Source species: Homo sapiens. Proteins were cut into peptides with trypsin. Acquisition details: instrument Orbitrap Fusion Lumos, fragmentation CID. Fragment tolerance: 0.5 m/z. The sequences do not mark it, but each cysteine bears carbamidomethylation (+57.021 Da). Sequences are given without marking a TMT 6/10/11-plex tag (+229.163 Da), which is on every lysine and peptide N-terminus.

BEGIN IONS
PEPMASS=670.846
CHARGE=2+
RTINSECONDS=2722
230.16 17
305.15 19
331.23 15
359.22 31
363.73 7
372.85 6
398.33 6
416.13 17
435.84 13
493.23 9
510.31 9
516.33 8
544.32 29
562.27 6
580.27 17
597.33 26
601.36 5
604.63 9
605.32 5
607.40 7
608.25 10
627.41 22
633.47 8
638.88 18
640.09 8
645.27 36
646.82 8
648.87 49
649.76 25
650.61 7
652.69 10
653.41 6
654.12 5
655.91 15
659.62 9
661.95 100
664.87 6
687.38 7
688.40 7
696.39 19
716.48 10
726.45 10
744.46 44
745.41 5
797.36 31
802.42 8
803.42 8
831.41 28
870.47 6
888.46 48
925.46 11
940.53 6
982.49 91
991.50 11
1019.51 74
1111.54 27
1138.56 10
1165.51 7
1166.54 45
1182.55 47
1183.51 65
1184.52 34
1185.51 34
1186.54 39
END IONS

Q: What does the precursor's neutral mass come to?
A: Using (m/z − 1.00728) × 2, the mass is 1339.677 Da.

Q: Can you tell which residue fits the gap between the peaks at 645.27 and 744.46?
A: The separation is 99.19, consistent with valine (V) at residue mass 99.07.

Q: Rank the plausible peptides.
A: EGQTVSGMFR, high, 99%

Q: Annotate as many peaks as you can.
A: 305.15 [y2-NH3] | 331.23 [a1] | 359.22 [b1] | 398.33 [b2-H2O] | 416.13 [b2] | 493.23 [y4-NH3] | 510.31 [y4] | 516.33 [a3] | 544.32 [b3] | 580.27 [y5-NH3] | 597.33 [y5] | 627.41 [b4-H2O] | 645.27 [b4] | 661.95 [precursor-H2O++] | 696.39 [y6] | 726.45 [b5-H2O] | 744.46 [b5] | 745.41 [b5 isotope] | 797.36 [y7] | 803.42 [a6] | 831.41 [b6] | 870.47 [b7-H2O] | 888.46 [b7] | 925.46 [y8] | 982.49 [y9] | 991.50 [a8] | 1019.51 [b8] | 1138.56 [a9] | 1166.54 [b9]

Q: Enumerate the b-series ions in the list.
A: b1, b2, b3, b4, b5, b6, b7, b8 and b9.

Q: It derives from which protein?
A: Paraneoplastic antigen Ma2 (PNMA2, Q9UL42), residues 113 to 122.

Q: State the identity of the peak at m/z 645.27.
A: The peak at m/z 645.27 belongs to b4, i.e. the first 4 residues (EGQT), charge 1+.

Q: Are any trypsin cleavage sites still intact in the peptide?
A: No site was missed.